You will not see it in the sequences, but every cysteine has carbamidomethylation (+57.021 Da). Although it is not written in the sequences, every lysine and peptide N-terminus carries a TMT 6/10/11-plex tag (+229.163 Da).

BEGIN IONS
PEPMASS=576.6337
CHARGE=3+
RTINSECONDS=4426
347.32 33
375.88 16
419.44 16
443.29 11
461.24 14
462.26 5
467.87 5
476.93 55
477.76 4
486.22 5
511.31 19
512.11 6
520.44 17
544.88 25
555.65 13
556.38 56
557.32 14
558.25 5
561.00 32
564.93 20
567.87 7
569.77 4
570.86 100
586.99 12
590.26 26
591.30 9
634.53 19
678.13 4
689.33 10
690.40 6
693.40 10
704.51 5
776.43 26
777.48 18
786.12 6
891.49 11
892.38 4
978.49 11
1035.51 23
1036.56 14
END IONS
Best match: NVIHGSDSVESAQR (confidence 99%)
PTMs: only the fixed ones; Theoretical neutral mass: 1726.8801 Da; Matched intensity: 84%; Cleavages seen: 10 of 13; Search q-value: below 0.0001; Protein match: Nucleoside diphosphate kinase (Nme3, A6HCY6); Residues: 132-145; Observed mass: 1726.879 Da; Stretches of unproven order: N1-V2, A12-R14
Peak annotations: 461.24 is y4, 590.26 is y5, 689.33 is y6, 776.43 is y7, 891.49 is y8, 978.49 is y9, 1035.51 is y10, 586.99 is y11++, 443.29 is b2, 556.38 is b3, 693.40 is b4, 347.32 is b4++, 375.88 is b5++, 419.44 is b6++, 476.93 is b7++, 520.44 is b8++, 569.77 is b9++, 678.13 is b11++, 467.87 is b7-H2O++, 511.31 is b8-H2O++, 561.00 is b9-H2O++, 704.51 is b12-H2O++, 634.53 is b10++ or y12-H2O++, 570.86 is prec-H2O+++, 462.26 is y4 isotope, 557.32 is b3 isotope, 591.30 is y5 isotope, 690.40 is y6 isotope, 892.38 is y8 isotope, 1036.56 is y10 isotope

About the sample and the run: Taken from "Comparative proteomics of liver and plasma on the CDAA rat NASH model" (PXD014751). Sample origin: Rattus norvegicus. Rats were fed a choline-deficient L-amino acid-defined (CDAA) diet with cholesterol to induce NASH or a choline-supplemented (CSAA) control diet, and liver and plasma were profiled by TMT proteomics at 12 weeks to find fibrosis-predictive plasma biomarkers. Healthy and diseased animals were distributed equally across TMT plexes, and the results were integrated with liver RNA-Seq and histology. The sample: strain: Han Wistar (RjHan:WI); time: 12 weeks on diet; diet: CDAA and CSAA animals mixed in one TMT plex. Proteolysis was carried out with trypsin. Acquisition: CID on Orbitrap Fusion Lumos. Expect fragment mass errors of up to 0.5 m/z.